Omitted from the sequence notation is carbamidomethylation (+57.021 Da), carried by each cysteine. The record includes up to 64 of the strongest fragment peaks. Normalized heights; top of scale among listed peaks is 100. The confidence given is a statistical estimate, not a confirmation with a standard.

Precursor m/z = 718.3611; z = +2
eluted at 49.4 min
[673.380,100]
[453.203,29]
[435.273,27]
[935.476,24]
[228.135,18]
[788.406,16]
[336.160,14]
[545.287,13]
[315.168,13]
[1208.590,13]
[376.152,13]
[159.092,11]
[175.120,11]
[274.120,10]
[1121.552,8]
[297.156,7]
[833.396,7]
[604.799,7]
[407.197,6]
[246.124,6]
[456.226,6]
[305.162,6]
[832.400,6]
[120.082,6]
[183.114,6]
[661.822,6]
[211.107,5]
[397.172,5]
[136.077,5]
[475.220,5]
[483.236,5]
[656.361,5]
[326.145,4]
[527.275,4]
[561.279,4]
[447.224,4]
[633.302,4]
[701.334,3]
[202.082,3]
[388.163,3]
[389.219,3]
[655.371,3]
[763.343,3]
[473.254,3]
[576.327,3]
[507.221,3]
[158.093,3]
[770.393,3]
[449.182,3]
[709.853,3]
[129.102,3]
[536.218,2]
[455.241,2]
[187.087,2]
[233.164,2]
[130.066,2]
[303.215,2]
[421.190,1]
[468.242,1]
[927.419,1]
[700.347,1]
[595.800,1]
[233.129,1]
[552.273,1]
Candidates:
1. LNSWFDPSWRK: 0.99
Modifications: none
Formula: C68H94N18O17
Calculated mass: 1434.7044 Da
Precursor error: +2.2 ppm
Cleavages seen: 8 of 10
Species: Homo sapiens
Order not shown by the fragments: S8-W9, R10-K11
Peaks accounted for:
* 120.08 = imm F
* 129.10 = y1-H2O
* 159.09 = imm W
* 202.08 = internal NS
* 211.11 = b2-NH3
* 228.14 = b2
* 246.12 = internal SW-CO
* 274.12 = internal SW
* 297.16 = b3-H2O
* 303.22 = y2
* 315.17 = b3
* 388.16 = internal NSW
* 421.19 = internal SWF
* 449.18 = internal WFD
* 468.24 = y7²⁺
* 483.24 = b4-H2O
* 527.28 = internal PSWR
* 536.22 = internal SWFD
* 552.27 = y8-H2O²⁺
* 561.28 = y8²⁺
* 576.33 = y4
* 604.80 = y9²⁺
* 655.37 = y5-H2O
* 661.82 = y10²⁺
* 673.38 = y5
* 709.85 = precursor-NH3²⁺
* 763.34 = b6
* 770.39 = y6-H2O
* 788.41 = y6
* 935.48 = y7
* 1121.55 = y8
* 1208.59 = y9

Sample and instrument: The sample was obtained from Homo sapiens. Enzymatic digestion was performed using trypsin. Fragmentation mode: HCD.